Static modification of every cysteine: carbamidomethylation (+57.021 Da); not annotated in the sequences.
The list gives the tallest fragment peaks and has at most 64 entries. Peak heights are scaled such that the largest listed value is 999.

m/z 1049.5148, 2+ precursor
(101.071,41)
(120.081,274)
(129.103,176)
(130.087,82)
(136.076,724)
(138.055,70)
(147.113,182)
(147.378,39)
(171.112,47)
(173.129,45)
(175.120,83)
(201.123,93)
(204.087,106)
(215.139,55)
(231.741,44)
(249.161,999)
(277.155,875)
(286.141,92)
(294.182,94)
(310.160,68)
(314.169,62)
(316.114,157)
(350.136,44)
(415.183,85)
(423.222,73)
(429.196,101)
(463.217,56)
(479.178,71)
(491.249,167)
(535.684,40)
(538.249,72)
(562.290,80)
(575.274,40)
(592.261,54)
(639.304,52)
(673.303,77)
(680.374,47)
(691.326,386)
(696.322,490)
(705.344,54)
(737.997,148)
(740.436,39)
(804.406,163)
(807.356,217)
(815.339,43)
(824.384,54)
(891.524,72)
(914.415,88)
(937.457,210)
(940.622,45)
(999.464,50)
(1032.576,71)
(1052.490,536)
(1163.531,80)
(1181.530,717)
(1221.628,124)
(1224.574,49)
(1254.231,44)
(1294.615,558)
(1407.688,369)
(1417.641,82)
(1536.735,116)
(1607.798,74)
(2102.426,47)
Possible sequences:
1. YIVDAEILEDIQGTDEFK [0.99]
Modified residues: none | Monoisotopic mass: 2097.0154 Da | Precursor mass error: -0.2 ppm | Explained intensity: 80% | Backbone bonds with an ion: 15 of 17 | Organism: Trypanosoma brucei | Observed mass: 2097.015 Da
Assigned peaks: 101.07 = Imm-Q | 120.08 = Imm-F | 129.10 = y1-H2O | 130.09 = y1-NH3 | 136.08 = Imm-Y | 147.11 = y1 | 249.16 = a2 | 277.16 = b2 | 286.14 = int(VDA) | 294.18 = y2 | 314.17 = int(AEI) | 316.11 = int(DAE) | 415.18 = int(VDAE) | 423.22 = y3 | 429.20 = int(DAEI) | 491.25 = b4 | 538.25 = y4 | 562.29 = b5 | 639.30 = y5 | 691.33 = b6 | 696.32 = y6 | 804.41 = b7 | 807.36 = y7-NH3 | 824.38 = y7 | 937.46 = y8 | 1052.49 = y9 | 1163.53 = y10-H2O | 1181.53 = y10 | 1294.62 = y11 | 1407.69 = y12 | 1536.74 = y13 | 1607.80 = y14

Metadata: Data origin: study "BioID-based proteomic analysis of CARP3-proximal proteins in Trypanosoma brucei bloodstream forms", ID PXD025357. The sample was taken from Trypanosoma brucei. Sample details: material: cells; time: bloodstream form. For digestion, trypsin was used. The instrument was Q Exactive. Multiply charged fragments may be listed at their singly charged m/z, since the data were charge-deconvoluted.